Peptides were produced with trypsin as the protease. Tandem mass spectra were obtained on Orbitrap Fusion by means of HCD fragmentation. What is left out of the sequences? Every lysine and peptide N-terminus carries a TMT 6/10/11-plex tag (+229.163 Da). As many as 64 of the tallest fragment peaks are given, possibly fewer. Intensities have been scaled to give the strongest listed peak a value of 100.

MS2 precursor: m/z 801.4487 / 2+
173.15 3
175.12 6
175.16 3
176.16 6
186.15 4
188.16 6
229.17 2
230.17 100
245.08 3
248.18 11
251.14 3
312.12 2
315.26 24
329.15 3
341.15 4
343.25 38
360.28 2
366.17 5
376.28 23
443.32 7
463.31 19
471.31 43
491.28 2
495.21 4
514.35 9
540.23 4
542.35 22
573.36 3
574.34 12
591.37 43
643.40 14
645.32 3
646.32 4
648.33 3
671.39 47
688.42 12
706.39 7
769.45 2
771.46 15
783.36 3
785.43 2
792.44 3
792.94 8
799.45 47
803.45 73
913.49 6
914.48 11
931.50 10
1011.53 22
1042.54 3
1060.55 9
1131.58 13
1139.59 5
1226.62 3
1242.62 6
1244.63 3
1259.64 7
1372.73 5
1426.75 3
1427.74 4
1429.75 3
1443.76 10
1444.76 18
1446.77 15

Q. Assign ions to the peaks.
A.
376.28,y1 +K
463.31,y2 +S
591.37,y3 +Q
706.39,y4 +D
803.45,y5 +P
931.50,y6 +Q
1060.55,y7 +E
1131.58,y8 +A
1259.64,y9 +Q
343.25,b1 +L
471.31,b2 +Q
542.35,b3 +A
671.39,b4 +E
799.45,b5 +Q
1011.53,b7 +PD
1139.59,b8 +Q
1226.62,b9 +S
573.36,y3-H2O
574.34,y3-NH3
785.43,y5-H2O
913.49,y6-H2O
914.48,y6-NH3
1042.54,y7-H2O
1242.62,y9-NH3
315.26,a1
443.32,a2
514.35,a3
643.40,a4
771.46,a5
792.44,precursor-H2O(2+)
792.94,precursor-NH3(2+)
329.15,int. QAE
341.15,int. QPD
230.17,intact tag

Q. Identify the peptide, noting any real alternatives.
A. LQAEQPDQSK (prob. 0.99)

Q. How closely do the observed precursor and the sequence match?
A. Calculation gives m/z 801.4486, hence an error of +0.1 ppm.

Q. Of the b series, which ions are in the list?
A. b1, b2, b3, b4, b5, b7, b8 and b9.

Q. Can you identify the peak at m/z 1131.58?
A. The ion observed at m/z 1131.58 is y8. It represents the last 8 residues (AEQPDQSK), charge 1+.